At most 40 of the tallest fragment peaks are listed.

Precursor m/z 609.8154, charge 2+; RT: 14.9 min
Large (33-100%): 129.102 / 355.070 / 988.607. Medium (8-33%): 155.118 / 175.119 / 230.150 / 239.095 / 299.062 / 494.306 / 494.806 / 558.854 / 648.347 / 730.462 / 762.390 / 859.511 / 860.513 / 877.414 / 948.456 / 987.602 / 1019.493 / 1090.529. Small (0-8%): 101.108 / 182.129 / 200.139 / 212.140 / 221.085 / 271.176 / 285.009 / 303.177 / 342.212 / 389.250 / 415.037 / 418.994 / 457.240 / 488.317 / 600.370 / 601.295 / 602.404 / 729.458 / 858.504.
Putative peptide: KAAADNPTFAGR, 99%
Formula: C52H83N17O17 | Share of listed intensity explained: 29% | Backbone bonds with an ion: 8 of 11 | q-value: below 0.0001 | Protein's organism: Frankia alni | Observed mass: 1217.616 Da | Residues the ladder does not order: P7-F9, A10-G11
Annotated peaks: a1 (101.108), y1 (175.119), b2-H2O (182.129), b2 (200.139), b3 (271.176), y3 (303.177), b4 (342.212), b5 (457.240), prec-NH3++ (601.295), y6 (648.347), y7 (762.390), y8 (877.414), y9 (948.456), y10 (1019.493), y11 (1090.529)
Another precursor seems to contribute: TKKEQLVLTR/2 at m/z 608.37, with b2 (230.150), y3 (389.250), y4 (488.317), y6 (729.458), y7 (858.504)

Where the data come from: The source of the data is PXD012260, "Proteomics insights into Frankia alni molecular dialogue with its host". The sample originates from Frankia alni ACN14a. Sample details: strain: ACN14a. Digest: trypsin. Note that the instrument was Q Exactive.